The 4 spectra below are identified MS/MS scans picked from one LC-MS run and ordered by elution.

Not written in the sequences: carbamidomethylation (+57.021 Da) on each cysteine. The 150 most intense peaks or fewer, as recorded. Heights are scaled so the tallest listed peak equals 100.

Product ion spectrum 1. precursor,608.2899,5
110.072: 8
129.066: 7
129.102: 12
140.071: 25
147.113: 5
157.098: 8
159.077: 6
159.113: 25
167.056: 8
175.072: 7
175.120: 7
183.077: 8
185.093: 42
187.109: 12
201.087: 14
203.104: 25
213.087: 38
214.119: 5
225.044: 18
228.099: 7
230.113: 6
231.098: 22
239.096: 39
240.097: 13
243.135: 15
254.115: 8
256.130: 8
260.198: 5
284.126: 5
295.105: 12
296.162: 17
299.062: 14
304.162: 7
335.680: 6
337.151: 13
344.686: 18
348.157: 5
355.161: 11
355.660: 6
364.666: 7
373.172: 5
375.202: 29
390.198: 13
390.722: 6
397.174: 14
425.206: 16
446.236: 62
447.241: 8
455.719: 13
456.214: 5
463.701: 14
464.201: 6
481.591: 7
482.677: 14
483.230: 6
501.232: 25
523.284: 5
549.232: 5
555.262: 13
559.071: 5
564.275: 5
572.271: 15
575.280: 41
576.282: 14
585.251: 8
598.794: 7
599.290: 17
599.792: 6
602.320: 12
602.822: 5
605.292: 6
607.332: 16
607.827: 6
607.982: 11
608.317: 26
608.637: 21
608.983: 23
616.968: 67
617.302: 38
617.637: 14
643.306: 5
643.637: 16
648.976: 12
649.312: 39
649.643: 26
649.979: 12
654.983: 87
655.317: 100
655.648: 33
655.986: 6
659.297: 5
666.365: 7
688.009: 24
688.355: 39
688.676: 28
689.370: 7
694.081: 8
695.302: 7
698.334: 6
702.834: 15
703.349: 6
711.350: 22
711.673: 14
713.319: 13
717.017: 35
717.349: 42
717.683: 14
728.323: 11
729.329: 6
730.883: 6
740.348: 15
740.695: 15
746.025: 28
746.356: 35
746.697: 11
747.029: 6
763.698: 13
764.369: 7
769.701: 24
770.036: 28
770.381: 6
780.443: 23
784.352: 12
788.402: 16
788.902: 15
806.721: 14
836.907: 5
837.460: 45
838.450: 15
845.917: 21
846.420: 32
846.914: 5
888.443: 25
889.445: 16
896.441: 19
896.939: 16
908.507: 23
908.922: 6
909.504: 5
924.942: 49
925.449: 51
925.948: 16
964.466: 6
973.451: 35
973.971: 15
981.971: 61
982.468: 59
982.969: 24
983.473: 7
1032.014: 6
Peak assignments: y(1) 147.113 | y(2) 260.198 | y(7) 780.443 | y(7)^2 390.722 | y(8) 837.460 | y(9) 908.507 | y(10)^2 523.284 | y(12)^2 602.320 | y(13)^2 666.365 | y(14)^2 730.883 | y(15)^2 788.402 | y(16)^2 845.917 | y(16)^3 564.275 | y(17)^2 896.441 | y(18)^2 924.942 | y(18)^3 616.968 | y(19)^2 981.971 | y(19)^3 654.983 | y(20)^3 688.009 | y(21)^3 717.017 | y(22)^3 746.025 | y(23)^3 769.701 | b(2) 231.098 | y(1)-18 129.102 | y(9)-17^2 446.236 | y(16)-18^2 836.907 | y(19)-17^2 973.451 | b(2)-18 213.087 | b(4)-18 397.174 | b(6)-18 585.251 | b(7)-18 713.319 | b(8)-18 784.352 | a(2) 203.104 | internal-AG 129.066 | internal-PS-28 157.098 | internal-AS 159.077 | internal-SV-28 159.113 | internal-SS 175.072 | internal-PS 185.093 | internal-SV 187.109 | internal-VN 214.119 | internal-TQ 230.113 | internal-DEK-18 355.161 | internal-DEK 373.172 | internal-PSSTQ 501.232 | internal-PSSTQA 572.271 | immonium H 110.072 | y(12)^2+i 602.822 | y(18)^3+i 617.302 | y(18)^3+2i 617.637 | y(19)^3+i 655.317 | y(19)^3+2i 655.648 | y(19)^3+3i 655.986 | y(21)^3+i 717.349 | y(21)^3+2i 717.683 | y(22)^3+i 746.356 | y(22)^3+2i 746.697 | y(22)^3+3i 747.029 | y(23)^3+i 770.036 | y(15)^2+i 788.902 | y(16)^2+i 846.420 | y(17)^2+i 896.939 | y(9)+i 909.504 | y(18)^2+i 925.449 | y(18)^2+2i 925.948 | y(19)^2+i 982.468 | y(19)^2+2i 982.969 | y(19)^2+3i 983.473
Match: ETPSSTQASSVNGTDDEKASHAGPANTHLK - confident
Modified residues: none
From protein: Homer protein homolog 2 (HOMER2, Q9NSB8)

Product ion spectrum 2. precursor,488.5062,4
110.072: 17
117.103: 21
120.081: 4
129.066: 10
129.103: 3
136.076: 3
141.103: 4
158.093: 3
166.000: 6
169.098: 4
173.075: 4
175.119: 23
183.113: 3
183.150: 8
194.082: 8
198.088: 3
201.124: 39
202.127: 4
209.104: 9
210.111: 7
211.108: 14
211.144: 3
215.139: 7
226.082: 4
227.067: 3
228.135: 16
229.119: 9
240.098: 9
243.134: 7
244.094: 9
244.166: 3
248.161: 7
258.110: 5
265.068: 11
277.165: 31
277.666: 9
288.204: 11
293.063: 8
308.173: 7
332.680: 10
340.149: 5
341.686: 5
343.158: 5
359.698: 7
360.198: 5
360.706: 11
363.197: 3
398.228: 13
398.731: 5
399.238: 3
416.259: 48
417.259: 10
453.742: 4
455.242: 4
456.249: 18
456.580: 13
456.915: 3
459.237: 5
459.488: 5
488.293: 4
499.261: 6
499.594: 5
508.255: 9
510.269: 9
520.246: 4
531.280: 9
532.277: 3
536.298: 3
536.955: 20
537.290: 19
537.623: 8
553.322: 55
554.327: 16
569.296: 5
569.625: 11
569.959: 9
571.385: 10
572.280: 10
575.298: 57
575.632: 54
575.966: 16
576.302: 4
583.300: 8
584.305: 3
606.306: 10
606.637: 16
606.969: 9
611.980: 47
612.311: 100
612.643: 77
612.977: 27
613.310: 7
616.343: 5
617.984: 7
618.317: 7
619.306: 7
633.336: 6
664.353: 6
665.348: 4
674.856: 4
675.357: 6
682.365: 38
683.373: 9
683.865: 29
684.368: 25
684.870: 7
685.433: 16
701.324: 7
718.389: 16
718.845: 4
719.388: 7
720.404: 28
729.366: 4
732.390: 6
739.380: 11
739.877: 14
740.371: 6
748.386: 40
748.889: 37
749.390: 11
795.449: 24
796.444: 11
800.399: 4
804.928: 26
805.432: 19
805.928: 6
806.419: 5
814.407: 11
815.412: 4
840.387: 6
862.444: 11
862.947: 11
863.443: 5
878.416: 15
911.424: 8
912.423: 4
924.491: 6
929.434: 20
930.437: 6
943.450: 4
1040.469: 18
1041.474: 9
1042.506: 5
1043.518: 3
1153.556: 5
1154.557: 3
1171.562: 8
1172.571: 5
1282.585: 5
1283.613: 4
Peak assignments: y(1) 175.119 | y(2) 288.204 | y(3) 416.259 | y(4) 553.322 | y(4)^2 277.165 | y(5) 682.365 | y(5)^2 341.686 | y(6) 795.449 | y(6)^2 398.228 | y(7) 924.491 | y(10)^2 633.336 | y(11)^2 683.865 | y(12)^2 748.386 | y(12)^3 499.261 | y(13)^2 804.928 | y(13)^3 536.955 | y(14)^2 862.444 | y(14)^3 575.298 | y(15)^3 617.984 | b(2) 228.135 | b(3) 343.158 | b(4) 456.249 | y(1)-17 158.093 | y(3)-17 399.238 | y(4)-17 536.298 | y(5)-18 664.353 | y(5)-18^2 332.680 | y(7)-18^2 453.742 | y(11)-18^2 674.856 | y(11)-17^2 675.357 | y(12)-18^2 739.380 | y(12)-17^2 739.877 | b(2)-17 211.108 | internal-DL-28 201.124 | internal-LE-28 215.139 | internal-DL 229.119 | internal-LE 243.134 | internal-QD 244.094 | internal-LEHQ 508.255 | immonium H 110.072 | internal-DL-28+i 202.127 | y(4)^2+i 277.666 | y(6)^2+i 398.731 | y(3)+i 417.259 | y(12)^3+i 499.594 | y(13)^3+i 537.290 | y(13)^3+2i 537.623 | y(4)+i 554.327 | y(14)^3+i 575.632 | y(14)^3+2i 575.966 | y(14)^3+3i 576.302 | y(15)^3+i 618.317 | y(5)+i 683.373 | y(11)^2+i 684.368 | y(11)^2+2i 684.870 | y(12)^2+i 748.889 | y(12)^2+2i 749.390 | y(13)^2+i 805.432 | y(13)^2+2i 805.928 | y(14)^2+i 862.947 | y(14)^2+2i 863.443
Match: VQDLETRNAELEHQLR - confident
Modified residues: none
From protein: Homer protein homolog 3 (HOMER3, Q9NSC5)

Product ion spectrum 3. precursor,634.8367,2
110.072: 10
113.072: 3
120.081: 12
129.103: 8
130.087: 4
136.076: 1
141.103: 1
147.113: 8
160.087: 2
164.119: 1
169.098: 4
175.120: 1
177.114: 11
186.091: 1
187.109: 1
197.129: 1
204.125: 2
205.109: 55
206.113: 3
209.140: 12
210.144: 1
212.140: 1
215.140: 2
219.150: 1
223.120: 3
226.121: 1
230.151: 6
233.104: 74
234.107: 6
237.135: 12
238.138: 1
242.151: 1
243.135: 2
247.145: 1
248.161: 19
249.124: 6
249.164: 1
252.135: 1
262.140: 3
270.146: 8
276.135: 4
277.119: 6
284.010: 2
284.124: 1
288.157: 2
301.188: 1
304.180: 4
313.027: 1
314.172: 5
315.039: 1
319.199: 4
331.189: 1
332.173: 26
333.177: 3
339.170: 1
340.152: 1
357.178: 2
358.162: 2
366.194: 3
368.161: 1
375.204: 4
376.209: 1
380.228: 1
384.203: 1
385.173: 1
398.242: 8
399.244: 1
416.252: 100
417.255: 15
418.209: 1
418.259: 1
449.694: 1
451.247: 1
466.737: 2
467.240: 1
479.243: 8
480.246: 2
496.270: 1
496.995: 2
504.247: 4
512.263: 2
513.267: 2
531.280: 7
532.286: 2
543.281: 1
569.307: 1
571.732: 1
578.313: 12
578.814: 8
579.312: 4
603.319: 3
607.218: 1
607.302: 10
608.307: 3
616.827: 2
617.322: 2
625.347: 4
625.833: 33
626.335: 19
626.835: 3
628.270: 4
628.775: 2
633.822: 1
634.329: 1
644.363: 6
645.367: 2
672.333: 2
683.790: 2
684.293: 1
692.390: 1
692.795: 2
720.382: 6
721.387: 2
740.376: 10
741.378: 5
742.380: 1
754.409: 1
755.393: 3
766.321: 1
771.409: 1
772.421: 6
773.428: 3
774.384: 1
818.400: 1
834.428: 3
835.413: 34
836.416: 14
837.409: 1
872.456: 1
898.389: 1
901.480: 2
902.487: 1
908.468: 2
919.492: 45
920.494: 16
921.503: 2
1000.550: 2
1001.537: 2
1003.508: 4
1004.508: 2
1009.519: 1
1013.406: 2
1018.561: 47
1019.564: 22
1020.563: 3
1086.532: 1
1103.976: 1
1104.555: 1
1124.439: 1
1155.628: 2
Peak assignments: y(1) 147.113 | y(2) 248.161 | y(3) 319.199 | y(4) 416.252 | y(5) 531.280 | y(6) 644.363 | y(7) 772.421 | y(8) 919.492 | y(9) 1018.561 | y(10) 1155.628 | y(10)^2 578.313 | y(1)-18 129.103 | y(1)-17 130.087 | y(2)-18 230.151 | y(3)-18 301.188 | y(4)-18 398.242 | y(5)-18 513.267 | y(6)-17^2 314.172 | y(7)-18 754.409 | y(7)-17 755.393 | y(8)-18 901.480 | y(8)-18^2 451.247 | y(9)-18 1000.550 | y(9)-17 1001.537 | y(10)-18^2 569.307 | b(2)-18 233.104 | b(3)-18 332.173 | b(4)-18 479.243 | b(5)-18 607.302 | b(6)-18 720.382 | b(7)-18 835.413 | b(7)-18^2 418.209 | b(8)-18^2 466.737 | b(9)-18 1003.508 | b(10)-18 1104.555 | a(2) 223.120 | p-18^2 625.833 | internal-PA-28 141.103 | internal-PA 169.098 | internal-HV-28 209.140 | internal-VF-28 219.150 | internal-HV 237.135 | internal-QI 242.151 | internal-VF 247.145 | internal-PAT-18 252.135 | internal-PAT 270.146 | internal-FQ 276.135 | internal-DPA 284.124 | internal-QID 357.178 | internal-VFQ 375.204 | internal-HVF 384.203 | internal-DPAT 385.173 | internal-FQID 504.247 | internal-HVFQ 512.263 | immonium H 110.072 | immonium F 120.081 | internal-HV-28+i 210.144 | b(2)-18+i 234.107 | internal-HV+i 238.138 | y(2)+i 249.164 | b(3)-18+i 333.177 | internal-VFQ+i 376.209 | y(4)-18+i 399.244 | y(4)+i 417.255 | y(4)+2i 418.259 | b(8)-18^2+i 467.240 | b(4)-18+i 480.246 | y(5)+i 532.286 | y(10)^2+i 578.814 | y(10)^2+2i 579.312 | b(5)-18+i 608.307 | p-18^2+i 626.335 | p-18^2+2i 626.835 | y(6)+i 645.367 | b(6)-18+i 721.387 | y(7)+i 773.428 | b(7)-18+i 836.416 | y(8)-18+i 902.487 | y(8)+i 920.494 | y(8)+2i 921.503 | b(9)-18+i 1004.508 | y(9)+i 1019.564 | y(9)+2i 1020.563
Match: (ac)-AHVFQIDPATK - confident
Modified residues: acetylation on the N-terminus
From protein: Homer protein homolog 3 (HOMER3, Q9NSC5)

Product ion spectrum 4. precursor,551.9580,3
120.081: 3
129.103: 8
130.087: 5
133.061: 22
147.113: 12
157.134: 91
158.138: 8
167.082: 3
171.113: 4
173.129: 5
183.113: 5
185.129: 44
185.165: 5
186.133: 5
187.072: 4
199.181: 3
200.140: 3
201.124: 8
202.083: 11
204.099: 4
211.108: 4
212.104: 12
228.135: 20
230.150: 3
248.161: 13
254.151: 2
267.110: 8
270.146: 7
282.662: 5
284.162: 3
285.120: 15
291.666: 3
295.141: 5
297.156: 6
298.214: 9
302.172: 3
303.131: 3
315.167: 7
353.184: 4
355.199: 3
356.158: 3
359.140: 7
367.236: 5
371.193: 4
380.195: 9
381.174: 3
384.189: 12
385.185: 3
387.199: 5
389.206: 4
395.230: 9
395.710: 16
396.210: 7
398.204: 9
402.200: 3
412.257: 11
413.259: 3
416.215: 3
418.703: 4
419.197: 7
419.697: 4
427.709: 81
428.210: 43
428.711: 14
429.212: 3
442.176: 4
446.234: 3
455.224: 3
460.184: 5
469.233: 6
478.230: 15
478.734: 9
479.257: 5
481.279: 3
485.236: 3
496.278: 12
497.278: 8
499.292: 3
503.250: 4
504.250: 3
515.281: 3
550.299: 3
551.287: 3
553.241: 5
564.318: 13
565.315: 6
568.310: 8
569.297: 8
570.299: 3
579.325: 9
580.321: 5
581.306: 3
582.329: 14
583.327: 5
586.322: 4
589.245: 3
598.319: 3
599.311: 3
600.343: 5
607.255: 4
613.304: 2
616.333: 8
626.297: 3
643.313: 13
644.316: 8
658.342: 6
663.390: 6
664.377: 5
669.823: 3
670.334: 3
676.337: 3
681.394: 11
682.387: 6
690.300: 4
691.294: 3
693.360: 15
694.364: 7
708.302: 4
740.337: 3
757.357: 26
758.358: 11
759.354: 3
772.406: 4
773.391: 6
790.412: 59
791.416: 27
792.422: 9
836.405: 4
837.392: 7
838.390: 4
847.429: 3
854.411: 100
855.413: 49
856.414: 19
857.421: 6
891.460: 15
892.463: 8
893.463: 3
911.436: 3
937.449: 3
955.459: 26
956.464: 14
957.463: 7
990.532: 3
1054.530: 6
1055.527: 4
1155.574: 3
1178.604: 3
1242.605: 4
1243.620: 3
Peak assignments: y(1) 147.113 | y(2) 248.161 | y(3) 395.230 | y(4) 496.278 | y(5) 643.313 | y(6) 757.357 | y(7) 854.411 | y(7)^2 427.709 | y(8) 955.459 | y(8)^2 478.230 | y(9) 1054.530 | y(10) 1155.574 | y(11) 1242.605 | b(2) 185.129 | b(3) 298.214 | b(4) 412.257 | b(5) 499.292 | b(6) 600.343 | y(1)-18 129.103 | y(1)-17 130.087 | y(2)-18 230.150 | y(6)-64 693.360 | y(6)-17 740.337 | y(7)-64 790.412 | y(7)-18 836.405 | y(7)-17 837.392 | y(7)-64^2 395.710 | y(7)-18^2 418.703 | y(7)-17^2 419.197 | y(8)-64 891.460 | y(8)-18 937.449 | y(8)-64^2 446.234 | y(9)-64 990.532 | y(11)-64 1178.604 | y(12)-18^2 669.823 | b(5)-18 481.279 | b(6)-18 582.329 | b(7)-18 681.394 | a(2) 157.134 | internal-TV-28 173.129 | internal-TV-18 183.113 | internal-IN-28 200.140 | internal-TV 201.124 | internal-NS 202.083 | internal-PN 212.104 | internal-IN 228.135 | internal-TVT-18 284.162 | internal-NST-18 285.120 | internal-INS-18 297.156 | internal-TVT 302.172 | internal-NST 303.131 | internal-INS 315.167 | internal-PNM(ox) 359.140 | internal-STVT 389.206 | internal-NSTV 402.200 | internal-INST 416.215 | internal-TPNM(ox) 460.184 | internal-PNM(ox)TF 607.255 | internal-PNM(ox)TFT 708.302 | immonium F 120.081 | a(2)+i 158.138 | b(2)+i 186.133 | y(7)-64^2+i 396.210 | b(4)+i 413.259 | y(7)-17^2+i 419.697 | y(7)^2+i 428.210 | y(7)^2+2i 428.711 | y(7)^2+3i 429.212 | y(8)^2+i 478.734 | y(4)+i 497.278 | b(6)-18+i 583.327 | y(5)+i 644.316 | y(6)-64+i 694.364 | y(6)+i 758.358 | y(7)-64+i 791.416 | y(7)-64+2i 792.422 | y(7)-17+i 838.390 | y(7)+i 855.413 | y(7)+2i 856.414 | y(7)+3i 857.421 | y(8)-64+i 892.463 | y(8)-64+2i 893.463 | y(8)+i 956.464 | y(8)+2i 957.463 | y(9)+i 1055.527
Match: AIINSTVTPNM(ox)TFTK - confident
Modified residues: oxidation on M11
From protein: Homer protein homolog 3 (HOMER3, Q9NSC5)

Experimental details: The sample derives from Homo sapiens. Digest: trypsin. Fragmented using HCD.